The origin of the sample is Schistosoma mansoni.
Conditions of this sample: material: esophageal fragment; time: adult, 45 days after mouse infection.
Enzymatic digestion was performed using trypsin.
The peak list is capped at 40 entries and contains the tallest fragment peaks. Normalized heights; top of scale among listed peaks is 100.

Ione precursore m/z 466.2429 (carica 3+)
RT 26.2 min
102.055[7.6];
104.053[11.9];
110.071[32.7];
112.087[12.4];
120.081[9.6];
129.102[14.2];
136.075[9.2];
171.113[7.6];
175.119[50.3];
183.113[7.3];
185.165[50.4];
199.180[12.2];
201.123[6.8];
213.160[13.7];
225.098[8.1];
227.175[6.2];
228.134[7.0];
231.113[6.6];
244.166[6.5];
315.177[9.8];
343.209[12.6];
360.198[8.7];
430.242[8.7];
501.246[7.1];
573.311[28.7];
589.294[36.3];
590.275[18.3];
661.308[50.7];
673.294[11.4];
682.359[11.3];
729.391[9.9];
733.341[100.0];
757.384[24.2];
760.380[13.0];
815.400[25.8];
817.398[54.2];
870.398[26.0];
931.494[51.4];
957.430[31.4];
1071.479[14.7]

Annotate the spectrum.
y1 175.12 | y3 360.20 | y5 573.31 | y6 733.34 | y7 870.40 | y8 957.43 | y9 1071.48 | b2 213.16 | a2 185.17 | int LL-28 199.18 | int SH 225.10 | int LL 227.18 | int LN 228.13 | immonium H 110.07 | immonium R-17 112.09

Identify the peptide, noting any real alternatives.
VLLNSHC[+57.0215]NVNAR (prob. 0.99)